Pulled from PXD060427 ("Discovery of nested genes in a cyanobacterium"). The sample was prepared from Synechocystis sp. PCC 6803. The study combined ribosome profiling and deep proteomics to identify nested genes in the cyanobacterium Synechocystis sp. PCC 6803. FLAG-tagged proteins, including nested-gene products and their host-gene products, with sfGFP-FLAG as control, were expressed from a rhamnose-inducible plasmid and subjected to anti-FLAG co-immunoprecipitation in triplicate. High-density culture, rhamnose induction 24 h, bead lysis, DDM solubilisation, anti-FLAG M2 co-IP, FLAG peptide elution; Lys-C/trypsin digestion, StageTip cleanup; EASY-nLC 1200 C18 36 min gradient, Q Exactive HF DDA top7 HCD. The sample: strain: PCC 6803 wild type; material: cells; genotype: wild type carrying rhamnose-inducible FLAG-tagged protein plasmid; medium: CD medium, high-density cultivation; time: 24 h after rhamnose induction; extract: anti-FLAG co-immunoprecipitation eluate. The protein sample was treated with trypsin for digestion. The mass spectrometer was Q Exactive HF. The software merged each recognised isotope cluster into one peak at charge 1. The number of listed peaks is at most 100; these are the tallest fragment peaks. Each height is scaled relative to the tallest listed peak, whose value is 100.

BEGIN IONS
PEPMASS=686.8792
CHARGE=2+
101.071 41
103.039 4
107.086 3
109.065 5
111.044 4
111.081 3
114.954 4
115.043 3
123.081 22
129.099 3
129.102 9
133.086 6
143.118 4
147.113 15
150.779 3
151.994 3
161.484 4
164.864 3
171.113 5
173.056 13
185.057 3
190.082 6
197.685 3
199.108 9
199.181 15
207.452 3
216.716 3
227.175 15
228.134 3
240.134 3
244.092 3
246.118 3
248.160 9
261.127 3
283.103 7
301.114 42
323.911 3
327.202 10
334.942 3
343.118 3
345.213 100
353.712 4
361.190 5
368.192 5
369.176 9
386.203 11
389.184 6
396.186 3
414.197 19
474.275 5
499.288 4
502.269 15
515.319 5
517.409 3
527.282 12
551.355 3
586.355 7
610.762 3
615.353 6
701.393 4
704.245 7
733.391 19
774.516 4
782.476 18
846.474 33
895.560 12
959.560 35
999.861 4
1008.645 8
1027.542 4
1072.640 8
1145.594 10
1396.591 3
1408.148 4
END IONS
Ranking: {"GDQLLIM[Oxidation]AGIPTK": "99%"}
Calculated mass: 1371.7432 Da
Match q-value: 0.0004
Protein: Pyruvate kinase 1 (pyk1, Q55863)
Neutral mass: 1371.744 Da
Stretches of unproven order: G1-D2, G9-I10
Assigned peaks: 147.11 y1, 248.16 y2, 345.21 y3, 515.32 y5, 586.36 y6, 733.39 y7, 846.47 y8, 959.56 y9, 1072.64 y10, 173.06 b2, 301.11 b3, 414.20 b4, 527.28 b5, 129.10 y1-18, 327.20 y3-18, 782.48 y8-64, 895.56 y9-64, 1008.65 y10-64, 283.10 b3-18, 396.19 b4-18, 386.20 a4, 499.29 a5, 143.12 int(GI-28), 171.11 int(GI), 199.11 int(PT), 199.18 int(LL-28), 227.18 int(LL), 244.09 int(DQ), 261.13 int(IM[Oxidation]), 389.18 int(IM[Oxidation]AG), 101.07 Imm-Q